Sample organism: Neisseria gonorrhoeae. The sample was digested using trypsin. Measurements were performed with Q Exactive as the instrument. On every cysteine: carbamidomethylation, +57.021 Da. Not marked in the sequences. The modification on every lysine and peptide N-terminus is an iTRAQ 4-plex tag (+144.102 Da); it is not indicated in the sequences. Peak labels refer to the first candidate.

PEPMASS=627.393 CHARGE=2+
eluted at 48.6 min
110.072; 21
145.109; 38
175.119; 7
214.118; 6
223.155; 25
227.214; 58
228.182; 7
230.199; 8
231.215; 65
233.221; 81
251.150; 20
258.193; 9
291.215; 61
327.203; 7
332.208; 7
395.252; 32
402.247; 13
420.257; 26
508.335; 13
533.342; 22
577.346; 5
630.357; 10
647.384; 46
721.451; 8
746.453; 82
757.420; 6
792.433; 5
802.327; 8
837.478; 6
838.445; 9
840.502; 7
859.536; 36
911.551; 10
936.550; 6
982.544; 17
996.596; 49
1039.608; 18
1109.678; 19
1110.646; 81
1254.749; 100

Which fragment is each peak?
{"y1 +K": 291.215, "y2 +E": 420.257, "y3 +L": 533.342, "y4 +N": 647.384, "y5 +V": 746.453, "y6 +I": 859.536, "y7 +H": 996.596, "b1 +I": 258.193, "b2 +H": 395.252, "b3 +I": 508.335, "b5 +VN": 721.451, "y2-H2O": 402.247, "y4-NH3": 630.357, "a1": 230.199, "internal-VN": 214.118, "internal-HI-CO": 223.155, "internal-HI": 251.150, "internal-IVN": 327.203, "H immonium": 110.072, "whole tag": 145.109}

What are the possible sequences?
IHIVNLEK - almost certain